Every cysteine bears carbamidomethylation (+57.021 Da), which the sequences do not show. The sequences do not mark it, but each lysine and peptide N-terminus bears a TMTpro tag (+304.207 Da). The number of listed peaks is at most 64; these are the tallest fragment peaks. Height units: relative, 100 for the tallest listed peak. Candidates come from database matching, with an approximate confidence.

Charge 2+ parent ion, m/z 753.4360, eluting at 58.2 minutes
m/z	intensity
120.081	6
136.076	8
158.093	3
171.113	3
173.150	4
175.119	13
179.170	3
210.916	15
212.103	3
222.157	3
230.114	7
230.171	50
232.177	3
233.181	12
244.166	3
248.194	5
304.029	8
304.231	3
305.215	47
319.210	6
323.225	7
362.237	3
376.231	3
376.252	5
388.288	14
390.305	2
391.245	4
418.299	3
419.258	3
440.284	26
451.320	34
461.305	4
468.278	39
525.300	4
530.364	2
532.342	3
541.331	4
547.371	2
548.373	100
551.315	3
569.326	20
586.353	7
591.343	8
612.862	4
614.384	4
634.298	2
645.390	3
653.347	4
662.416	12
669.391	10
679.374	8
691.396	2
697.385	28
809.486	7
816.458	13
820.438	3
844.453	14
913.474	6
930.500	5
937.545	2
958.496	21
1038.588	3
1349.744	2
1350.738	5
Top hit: YTQFNPK - 99%
Modified residues: only the fixed ones
Formula: C58[13C]14H110N12[15N]4O18
Share of listed intensity explained: 64%
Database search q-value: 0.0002
Protein: Bifunctional UDP-N-acetylglucosamine 2-epimerase/N-acetylmannosamine kinase (Gne, O35826)
Protein's organism: Rattus norvegicus
Measured neutral mass: 1504.857 Da
Fragment matches: 120.081: imm(F); 136.076: imm(Y); 212.103: int. NP; 230.114: int. TQ; 305.215: tag ion; 440.284: a1; 451.320: y1; 468.278: b1; 530.364: y2-H2O; 541.331: a2; 548.373: y2; 551.315: b2-H2O; 569.326: b2; 645.390: y3-NH3; 662.416: y3; 669.391: a3; 679.374: b3-H2O; 697.385: b3; 809.486: y4; 816.458: a4; 844.453: b4; 930.500: a5; 937.545: y5; 958.496: b5; 1038.588: y6

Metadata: The origin of the sample is Rattus norvegicus. Experimental condition: strain: Wistar (RjHan:WI), male; material: liver; fraction: 1. Peptides were generated by digestion with trypsin. Spectra were recorded on Q Exactive HF using HCD fragmentation.